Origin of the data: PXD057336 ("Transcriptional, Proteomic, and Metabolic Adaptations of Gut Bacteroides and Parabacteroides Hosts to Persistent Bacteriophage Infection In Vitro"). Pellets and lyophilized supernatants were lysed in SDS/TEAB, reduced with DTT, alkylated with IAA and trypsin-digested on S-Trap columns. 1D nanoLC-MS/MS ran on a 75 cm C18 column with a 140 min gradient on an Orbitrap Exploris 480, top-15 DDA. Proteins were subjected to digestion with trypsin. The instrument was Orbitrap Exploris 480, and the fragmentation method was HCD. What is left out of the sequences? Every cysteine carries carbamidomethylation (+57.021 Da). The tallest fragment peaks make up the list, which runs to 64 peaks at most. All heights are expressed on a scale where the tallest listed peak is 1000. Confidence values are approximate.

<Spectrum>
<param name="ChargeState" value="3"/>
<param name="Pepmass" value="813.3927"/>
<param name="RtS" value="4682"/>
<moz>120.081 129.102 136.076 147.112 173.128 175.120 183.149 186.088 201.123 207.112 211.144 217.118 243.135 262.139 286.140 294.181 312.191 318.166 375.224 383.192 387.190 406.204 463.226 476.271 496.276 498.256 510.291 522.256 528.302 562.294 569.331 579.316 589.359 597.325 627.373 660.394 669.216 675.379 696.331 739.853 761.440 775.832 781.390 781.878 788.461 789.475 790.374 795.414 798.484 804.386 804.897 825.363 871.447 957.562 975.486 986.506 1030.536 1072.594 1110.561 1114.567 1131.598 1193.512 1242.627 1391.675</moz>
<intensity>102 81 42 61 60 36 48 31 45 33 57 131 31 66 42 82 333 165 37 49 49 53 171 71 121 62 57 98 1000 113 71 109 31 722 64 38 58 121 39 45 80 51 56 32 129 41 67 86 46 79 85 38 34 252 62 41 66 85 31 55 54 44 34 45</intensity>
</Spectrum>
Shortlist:
1. KAM(+15.99)SDAGLSNSDIDEVILVGGSSR at M+1 80%
Measured neutral mass: 2437.156 Da (M+1 peak)
Marked peaks: {"y1 +R": 175.120, "y4 +GSS": 406.204, "y5 +G": 463.226, "y6 +V": 562.294, "y7 +L": 675.379, "y8 +I": 788.461, "y11 +DEV": 1131.598, "b8": 790.374, "b12": 1193.512, "b15(2+) +IDE": 775.832, "b16(2+) +V": 825.363, "y11-NH3": 1114.567}